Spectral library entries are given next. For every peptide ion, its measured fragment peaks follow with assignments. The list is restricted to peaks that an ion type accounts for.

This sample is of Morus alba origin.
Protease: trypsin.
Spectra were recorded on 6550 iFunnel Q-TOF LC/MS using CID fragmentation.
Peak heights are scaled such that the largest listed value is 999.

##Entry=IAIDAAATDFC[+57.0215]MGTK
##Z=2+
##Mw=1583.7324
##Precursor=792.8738
m/z	Abund	annotation
86.097	999	imm L/I
185.128	618	b2
214.119	158	internal-AAA
300.152	848	internal-AID
305.175	335	y3
371.193	797	internal-AIDA
413.240	104	b4
436.220	327	y4
484.276	513	b5
506.708	278	y9-H2O^2
555.317	433	b6
626.350	113	b7
783.856	212	prec-H2O^2
824.419	77	b9-H2O
858.352	278	y7
959.388	437	y8
1030.427	328	y9
1101.464	510	y10
1172.501	89	y11
1287.519	221	y12
1400.603	105	y13
Est. probability: 99%

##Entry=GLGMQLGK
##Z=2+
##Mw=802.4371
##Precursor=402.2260
m/z	Abund	annotation
86.095	756	imm L/I
104.050	328	imm M
129.101	266	y1-H2O
130.084	171	y1-NH3
143.117	999	a2
147.113	100	y1
171.112	195	b2
200.139	978	a3
204.137	188	y2
228.133	547	b3
317.215	89	y3
393.218	160	prec-H2O^2
445.275	77	y4
470.200	31	b5-NH3
487.226	133	b5
559.285	67	y5-NH3
576.318	860	y5
616.316	128	y6-NH3
633.336	631	y6
Est. probability: 99%

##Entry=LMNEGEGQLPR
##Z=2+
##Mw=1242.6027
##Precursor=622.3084
m/z	Abund	annotation
70.065	107	imm P
84.044	81	imm E-H2O
86.095	999	imm L/I
87.053	280	imm N
217.133	796	a2
245.128	763	b2
255.144	318	y2-NH3
272.170	460	y2
277.156	241	y5-NH3^2
359.178	532	b3
488.212	229	b4
491.240	77	y9-H2O^2
500.237	128	y9^2
565.762	443	y10^2
570.333	341	y5
613.783	354	prec-NH3^2
674.295	97	b6
756.398	777	y7
859.374	140	b8
885.431	259	y8
972.440	175	b9
999.489	531	y9
Est. probability: 99%

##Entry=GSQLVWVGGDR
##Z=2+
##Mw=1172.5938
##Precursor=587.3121
m/z	Abund	annotation
72.082	936	imm V
86.098	251	imm L/I
101.070	367	imm Q
145.061	242	b2
175.120	236	y1
273.122	178	b3
347.166	201	y3
368.188	157	b4-H2O
386.203	396	b4
404.190	396	y4
468.244	254	b5-NH3
485.269	389	b5
503.257	182	y5
515.273	221	y9^2
654.332	229	b6-NH3
689.339	999	y6
770.430	189	b7
788.398	560	y7
901.477	418	y8
Est. probability: 90%

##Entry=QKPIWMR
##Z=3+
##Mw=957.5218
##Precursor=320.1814
m/z	Abund	annotation
70.063	83	imm P
86.095	440	imm L/I
159.092	273	imm W
175.118	288	y1
238.107	78	y3-NH3^2
239.148	45	b2-H2O
240.130	140	b2-NH3
306.159	934	y2
314.177	999	prec-H2O^3
327.186	157	b5^2
337.187	36	b3-NH3
351.686	257	y5^2
354.213	44	b3
415.733	217	y6^2
449.280	43	b4-H2O
450.268	583	b4-NH3
492.242	250	y3
636.357	42	b5-NH3
702.377	184	y5
Est. probability: 99%